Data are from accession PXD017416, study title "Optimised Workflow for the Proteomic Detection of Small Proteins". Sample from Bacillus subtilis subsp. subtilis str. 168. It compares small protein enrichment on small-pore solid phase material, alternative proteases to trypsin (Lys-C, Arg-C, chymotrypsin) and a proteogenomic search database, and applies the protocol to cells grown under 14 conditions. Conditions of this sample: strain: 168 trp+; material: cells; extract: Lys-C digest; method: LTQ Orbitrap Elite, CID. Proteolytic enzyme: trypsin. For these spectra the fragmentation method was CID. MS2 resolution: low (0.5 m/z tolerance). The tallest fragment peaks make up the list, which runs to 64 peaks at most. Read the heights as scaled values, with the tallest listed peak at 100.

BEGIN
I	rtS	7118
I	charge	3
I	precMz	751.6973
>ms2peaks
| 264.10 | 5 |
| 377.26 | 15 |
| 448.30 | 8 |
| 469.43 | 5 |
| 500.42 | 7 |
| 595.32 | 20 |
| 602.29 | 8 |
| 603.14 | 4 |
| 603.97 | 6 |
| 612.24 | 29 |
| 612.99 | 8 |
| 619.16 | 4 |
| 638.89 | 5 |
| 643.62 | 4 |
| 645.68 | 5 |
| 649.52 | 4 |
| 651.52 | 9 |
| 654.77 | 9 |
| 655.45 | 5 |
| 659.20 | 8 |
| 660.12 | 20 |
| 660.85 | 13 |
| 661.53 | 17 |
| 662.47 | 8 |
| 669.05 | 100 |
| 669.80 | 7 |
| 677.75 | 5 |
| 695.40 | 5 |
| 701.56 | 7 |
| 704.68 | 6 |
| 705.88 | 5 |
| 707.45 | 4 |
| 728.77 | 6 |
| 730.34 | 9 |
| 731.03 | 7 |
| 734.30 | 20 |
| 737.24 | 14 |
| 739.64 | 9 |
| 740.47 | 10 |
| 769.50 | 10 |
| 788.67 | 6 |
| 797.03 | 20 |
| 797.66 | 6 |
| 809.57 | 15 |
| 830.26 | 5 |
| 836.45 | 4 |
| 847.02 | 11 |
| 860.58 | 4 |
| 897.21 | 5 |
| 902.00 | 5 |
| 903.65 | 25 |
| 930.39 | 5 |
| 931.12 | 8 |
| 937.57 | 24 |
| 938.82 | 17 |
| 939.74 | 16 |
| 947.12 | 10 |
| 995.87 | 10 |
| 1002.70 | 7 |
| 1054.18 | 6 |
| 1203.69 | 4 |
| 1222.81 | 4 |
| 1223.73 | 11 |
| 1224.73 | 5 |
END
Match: (carb)-GYLANVNGQQDIQDVYADVK (prob. 0.35); else something else (prob. 0.65)
Fragment annotation: 264.10: b2 | 377.26: b3 | 448.30: b4 | 469.43: y8(2+) | 595.32: y5 | 661.53: b6 | 662.47: b6 iso1 | 797.03: y14(2+) | 809.57: y7 | 903.65: y16(2+) | 937.57: y8 | 947.12: b17(2+) | 995.87: y18(2+) or b18-18(2+) | 1054.18: b19(2+) | 1203.69: b11